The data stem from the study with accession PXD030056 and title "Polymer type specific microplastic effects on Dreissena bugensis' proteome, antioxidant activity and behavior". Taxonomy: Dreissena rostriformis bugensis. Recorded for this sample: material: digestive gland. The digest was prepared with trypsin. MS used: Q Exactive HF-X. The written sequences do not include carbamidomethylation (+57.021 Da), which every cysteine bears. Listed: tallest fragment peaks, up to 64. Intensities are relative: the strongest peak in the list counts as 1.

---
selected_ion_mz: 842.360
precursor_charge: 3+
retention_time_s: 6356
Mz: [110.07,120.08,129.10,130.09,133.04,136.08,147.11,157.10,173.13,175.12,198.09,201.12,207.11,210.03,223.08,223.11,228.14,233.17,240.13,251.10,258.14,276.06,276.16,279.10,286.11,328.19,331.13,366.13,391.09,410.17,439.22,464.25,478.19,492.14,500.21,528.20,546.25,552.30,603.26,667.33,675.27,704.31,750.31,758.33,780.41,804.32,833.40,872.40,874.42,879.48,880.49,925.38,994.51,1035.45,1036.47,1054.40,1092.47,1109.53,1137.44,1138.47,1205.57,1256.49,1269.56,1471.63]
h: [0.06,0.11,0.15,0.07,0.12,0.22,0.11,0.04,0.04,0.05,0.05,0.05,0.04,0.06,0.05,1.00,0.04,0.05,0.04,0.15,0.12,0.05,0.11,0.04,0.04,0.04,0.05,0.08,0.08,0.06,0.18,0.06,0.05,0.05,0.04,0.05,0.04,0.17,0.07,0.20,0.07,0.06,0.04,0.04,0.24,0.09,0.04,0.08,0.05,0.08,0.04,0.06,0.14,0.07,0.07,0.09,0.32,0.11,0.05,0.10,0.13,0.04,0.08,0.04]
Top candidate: SYDATSH[+15.9949]FETTCDDVLDLYEK
How sure: fair
Other contenders: n/a
Measured neutral mass: 2524.058 Da
Peaks accounted for:
  147.11 y1
  276.16 y2
  439.22 y3
  552.30 y4
  667.33 y5
  780.41 y6
  879.48 y7
  994.51 y8
  1109.53 y9
  1269.56 y10
  251.10 b2
  366.13 b3
  925.38 b8
  1054.40 b9
  1256.49 b11
  129.10 y1-H2O
  130.09 y1-NH3
  258.14 y2-H2O
  1137.44 b10-H2O
  223.11 a2
  276.06 internal CD
  279.10 internal YD
  328.19 internal DVL
  391.09 internal CDD
  492.14 internal TCDD
  110.07 immonium H
  120.08 immonium F
  133.04 immonium C(cam)
  136.08 immonium Y